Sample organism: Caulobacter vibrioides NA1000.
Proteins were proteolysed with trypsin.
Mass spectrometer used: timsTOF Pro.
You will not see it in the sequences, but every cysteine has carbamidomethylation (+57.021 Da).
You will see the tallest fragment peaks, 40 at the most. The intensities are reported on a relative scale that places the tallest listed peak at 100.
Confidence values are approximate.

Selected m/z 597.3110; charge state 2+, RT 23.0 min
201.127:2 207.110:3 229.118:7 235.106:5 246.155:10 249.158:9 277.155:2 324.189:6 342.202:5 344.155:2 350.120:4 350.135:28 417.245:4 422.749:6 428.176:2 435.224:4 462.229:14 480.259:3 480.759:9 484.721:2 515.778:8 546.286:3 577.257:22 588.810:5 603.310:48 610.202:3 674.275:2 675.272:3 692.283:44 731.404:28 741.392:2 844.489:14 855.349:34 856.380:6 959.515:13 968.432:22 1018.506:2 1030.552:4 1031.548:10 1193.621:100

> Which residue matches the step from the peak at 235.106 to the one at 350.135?
The difference is 115.029, which corresponds to aspartate (D), residue mass 115.027.

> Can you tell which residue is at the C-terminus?
That is arginine (R).

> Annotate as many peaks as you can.
417.25 is y3 +IER, 546.29 is y4 +E, 603.31 is y5 +G, 731.40 is y6 +K, 844.49 is y7 +L, 422.75 is y7^2, 959.52 is y8 +D, 480.26 is y8^2, 1030.55 is y9 +A, 515.78 is y9^2, 235.11 is b2 +YA, 350.14 is b3 +D, 207.11 is a2, 1193.62 is prec

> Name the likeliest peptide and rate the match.
YADLKGEIER (prob. 0.99)